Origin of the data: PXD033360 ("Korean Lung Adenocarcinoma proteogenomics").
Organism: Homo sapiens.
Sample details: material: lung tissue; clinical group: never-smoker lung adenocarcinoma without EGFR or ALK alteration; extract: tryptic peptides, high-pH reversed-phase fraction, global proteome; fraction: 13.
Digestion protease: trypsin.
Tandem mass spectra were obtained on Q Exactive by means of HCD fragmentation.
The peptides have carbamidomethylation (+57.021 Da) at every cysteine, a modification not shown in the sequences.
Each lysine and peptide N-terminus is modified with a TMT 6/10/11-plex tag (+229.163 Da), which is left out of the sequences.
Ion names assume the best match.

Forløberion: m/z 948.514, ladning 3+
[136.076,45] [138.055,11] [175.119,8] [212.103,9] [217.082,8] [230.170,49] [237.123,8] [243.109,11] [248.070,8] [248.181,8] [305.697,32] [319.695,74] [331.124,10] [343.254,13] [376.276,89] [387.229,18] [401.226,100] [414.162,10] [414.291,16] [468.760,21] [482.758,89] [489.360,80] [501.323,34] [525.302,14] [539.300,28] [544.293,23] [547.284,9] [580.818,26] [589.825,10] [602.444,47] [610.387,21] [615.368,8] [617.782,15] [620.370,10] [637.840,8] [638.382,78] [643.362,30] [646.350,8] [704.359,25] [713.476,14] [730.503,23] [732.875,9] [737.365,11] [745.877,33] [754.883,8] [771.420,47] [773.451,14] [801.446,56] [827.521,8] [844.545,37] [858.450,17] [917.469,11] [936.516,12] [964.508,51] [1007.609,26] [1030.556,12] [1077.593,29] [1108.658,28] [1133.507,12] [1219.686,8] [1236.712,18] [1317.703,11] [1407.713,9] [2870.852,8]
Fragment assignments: {"y1 +K": 376.276, "y2 +L": 489.360, "y3 +L": 602.444, "y4 +Q": 730.503, "y5 +N": 844.545, "y6 +Y": 1007.609, "y7 +T": 1108.658, "y8 +Q": 1236.712, "b1 +I": 343.254, "b2 +A": 414.291, "b3 +S": 501.323, "b4 +H": 638.382, "b4^2+": 319.695, "b5 +Y": 801.446, "b5^2+": 401.226, "b6 +Y": 964.508, "b6^2+": 482.758, "b7 +I": 1077.593, "b7^2+": 539.300, "b8^2+ +T": 589.825, "b10 +ND": 1407.713, "b10^2+": 704.359, "b11^2+ +T": 754.883, "y4-17": 713.476, "y5-17": 827.521, "y8-17": 1219.686, "b4-18": 620.370, "b8-18^2+": 580.818, "b9-18^2+": 637.840, "b11-18^2+": 745.877, "a4": 610.387, "a5": 773.451, "a6": 936.516, "int DT": 217.082, "int NQ": 243.109, "int TND": 331.124, "imm. Y": 136.076, "cleaved tag": 230.170}
Call: IASHYYITNDTVQTYNQLLK
Match confidence: high
Share of listed intensity explained: 77% | Cleavages seen: 18 of 19 | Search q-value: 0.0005 | Protein match: U5 small nuclear ribonucleoprotein 200 kDa helicase (SNRNP200, O75643) | Residues: 987-1006 | Observed mass: 2842.520 Da